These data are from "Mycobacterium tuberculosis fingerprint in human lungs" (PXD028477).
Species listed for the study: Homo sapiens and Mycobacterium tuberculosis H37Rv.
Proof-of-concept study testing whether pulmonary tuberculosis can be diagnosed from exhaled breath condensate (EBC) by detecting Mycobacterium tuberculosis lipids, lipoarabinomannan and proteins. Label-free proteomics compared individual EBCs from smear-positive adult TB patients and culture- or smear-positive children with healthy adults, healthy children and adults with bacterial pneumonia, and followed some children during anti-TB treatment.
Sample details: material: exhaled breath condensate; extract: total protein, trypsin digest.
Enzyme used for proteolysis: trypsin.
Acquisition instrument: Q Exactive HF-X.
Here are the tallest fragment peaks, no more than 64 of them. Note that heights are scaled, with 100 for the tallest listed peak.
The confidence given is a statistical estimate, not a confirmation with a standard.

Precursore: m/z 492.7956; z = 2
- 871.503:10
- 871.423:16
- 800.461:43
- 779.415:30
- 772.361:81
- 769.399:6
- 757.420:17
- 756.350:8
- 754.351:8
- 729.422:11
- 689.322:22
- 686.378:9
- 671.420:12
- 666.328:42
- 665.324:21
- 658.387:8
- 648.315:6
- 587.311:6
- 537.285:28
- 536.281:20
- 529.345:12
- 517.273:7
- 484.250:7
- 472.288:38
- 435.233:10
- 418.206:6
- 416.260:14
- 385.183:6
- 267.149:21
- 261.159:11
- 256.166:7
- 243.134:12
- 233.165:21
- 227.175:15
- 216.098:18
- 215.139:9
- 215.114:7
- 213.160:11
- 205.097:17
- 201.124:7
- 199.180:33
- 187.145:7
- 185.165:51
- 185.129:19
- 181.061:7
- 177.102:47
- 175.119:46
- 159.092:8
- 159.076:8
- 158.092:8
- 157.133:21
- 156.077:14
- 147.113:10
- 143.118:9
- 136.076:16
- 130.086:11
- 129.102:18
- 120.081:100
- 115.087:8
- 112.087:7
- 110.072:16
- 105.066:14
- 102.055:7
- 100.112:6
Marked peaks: immonium E (102.06) | immonium R-NH3 (112.09) | a2 (157.13) | y1-NH3 (158.09) | y1 (175.12) | b2 (185.13) | b3 (256.17) | y4 (416.26) | y5 (529.35) | y6 (658.39) | y7 (729.42) | y8 (800.46) | y9 (871.50)
Call: IAAAEIGALR 0.99
Elemental formula: C43H77N13O13 | Theoretical neutral mass: 983.5764 Da | Precursor error: +0.3 ppm | Backbone bonds with an ion: 7 of 9 | Organism: Mycobacterium tuberculosis | Precursor neutral mass: 983.577 Da | Residues whose order the peaks leave open: G7-L9